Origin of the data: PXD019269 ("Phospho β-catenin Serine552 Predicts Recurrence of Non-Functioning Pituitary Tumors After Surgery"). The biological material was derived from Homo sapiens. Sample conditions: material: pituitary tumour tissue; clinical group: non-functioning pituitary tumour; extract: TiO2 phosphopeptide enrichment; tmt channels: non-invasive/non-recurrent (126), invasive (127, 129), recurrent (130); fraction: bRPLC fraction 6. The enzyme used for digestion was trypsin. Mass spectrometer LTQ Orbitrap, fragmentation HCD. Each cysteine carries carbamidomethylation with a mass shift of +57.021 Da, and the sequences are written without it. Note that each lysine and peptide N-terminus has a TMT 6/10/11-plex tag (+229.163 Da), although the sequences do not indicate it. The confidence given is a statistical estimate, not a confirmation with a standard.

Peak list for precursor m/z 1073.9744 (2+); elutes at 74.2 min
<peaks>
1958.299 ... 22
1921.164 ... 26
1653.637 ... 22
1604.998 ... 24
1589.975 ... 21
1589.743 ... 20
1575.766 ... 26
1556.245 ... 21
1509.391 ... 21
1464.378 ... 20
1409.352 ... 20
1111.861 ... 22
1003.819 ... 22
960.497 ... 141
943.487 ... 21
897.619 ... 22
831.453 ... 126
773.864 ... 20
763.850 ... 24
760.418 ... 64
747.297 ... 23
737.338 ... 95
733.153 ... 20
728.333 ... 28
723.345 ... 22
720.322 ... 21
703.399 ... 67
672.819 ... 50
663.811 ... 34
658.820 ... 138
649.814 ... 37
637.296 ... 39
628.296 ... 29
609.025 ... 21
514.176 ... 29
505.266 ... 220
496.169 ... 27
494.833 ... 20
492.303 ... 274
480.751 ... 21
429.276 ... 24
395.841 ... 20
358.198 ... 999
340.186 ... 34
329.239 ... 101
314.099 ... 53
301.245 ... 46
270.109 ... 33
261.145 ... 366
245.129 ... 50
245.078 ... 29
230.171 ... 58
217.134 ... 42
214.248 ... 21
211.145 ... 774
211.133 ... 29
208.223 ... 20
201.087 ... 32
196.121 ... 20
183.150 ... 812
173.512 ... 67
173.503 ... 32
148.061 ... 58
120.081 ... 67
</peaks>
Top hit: VYPNGAEDES(+79.97)AEAFPLE [secure, 99%]
Calculated mass: 2145.9347 Da | Error: -0.2 ppm | Share of listed intensity explained: 76% | Cleavages seen: 10 of 16 | Protein: Pro-opiomelanocortin (POMC, P01189) | Position in protein: 159-175 | Cleavage: one end was not made by the enzyme | Order not shown by the fragments: P3-N4, D8-A13
Assignments: imm(F) = 120.081 | y1 = 148.061 | internal-PL-CO = 183.150 | internal-AE = 201.087 | internal-PL = 211.145 | internal-FP-CO = 217.134 | whole tag = 230.171 | internal-ED = 245.078 | internal-FP = 245.129 | y2 = 261.145 | a1 = 301.245 | b1 = 329.239 | y3-H2O = 340.186 | y3 = 358.198 | b2 = 492.303 | y4 = 505.266 | b4 = 703.399 | b5 = 760.418 | b6 = 831.453 | b7 = 960.497